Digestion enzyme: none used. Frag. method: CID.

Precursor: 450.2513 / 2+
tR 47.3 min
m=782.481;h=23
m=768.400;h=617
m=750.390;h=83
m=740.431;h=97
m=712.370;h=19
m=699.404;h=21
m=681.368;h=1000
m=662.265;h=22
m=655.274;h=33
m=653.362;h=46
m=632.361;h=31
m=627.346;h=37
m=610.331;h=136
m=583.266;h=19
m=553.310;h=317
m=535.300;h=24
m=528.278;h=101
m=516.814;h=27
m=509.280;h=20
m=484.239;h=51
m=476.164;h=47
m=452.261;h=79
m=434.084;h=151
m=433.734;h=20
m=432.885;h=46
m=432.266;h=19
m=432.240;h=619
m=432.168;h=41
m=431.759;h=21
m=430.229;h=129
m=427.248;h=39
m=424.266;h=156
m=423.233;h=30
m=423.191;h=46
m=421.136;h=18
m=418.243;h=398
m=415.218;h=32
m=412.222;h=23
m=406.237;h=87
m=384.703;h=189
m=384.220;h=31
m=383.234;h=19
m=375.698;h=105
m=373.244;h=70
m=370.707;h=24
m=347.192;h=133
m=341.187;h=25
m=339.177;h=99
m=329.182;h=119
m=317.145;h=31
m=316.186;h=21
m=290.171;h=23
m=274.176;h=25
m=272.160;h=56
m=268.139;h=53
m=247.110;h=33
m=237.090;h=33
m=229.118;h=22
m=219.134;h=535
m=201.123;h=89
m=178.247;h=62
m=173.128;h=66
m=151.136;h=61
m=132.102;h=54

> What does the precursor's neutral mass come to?
In daltons, 898.488, from (m/z − 1.00728) × 2.

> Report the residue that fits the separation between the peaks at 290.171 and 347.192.
Observed difference: 57.021. Matching residue: glycine (G). Residue mass: 57.021.

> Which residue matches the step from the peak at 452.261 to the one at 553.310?
A residue mass of 101.048, that of threonine (T), matches the observed gap of 101.049.

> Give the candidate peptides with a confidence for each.
  (pyro)-QRAITGASL - near certain

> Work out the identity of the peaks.
y1 (132.102), y2-H2O (201.123), y2 (219.134), b2 (268.139), y3-H2O (272.160), y3 (290.171), int(TGAS) (317.145), y4-H2O (329.182), b3 (339.177), b7(2+) (341.187), y4 (347.192), b8-H2O(2+) (375.698), b8(2+) (384.703), a4 (424.266), y5-H2O (430.229), b4 (452.261), b5-H2O (535.300), b5 (553.310), b6 (610.331), y7 (632.361), b7 (681.368), b8-H2O (750.390), b8 (768.400)

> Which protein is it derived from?
Large ribosomal subunit protein eL24 (RPL24, P83731), residues 79 to 87.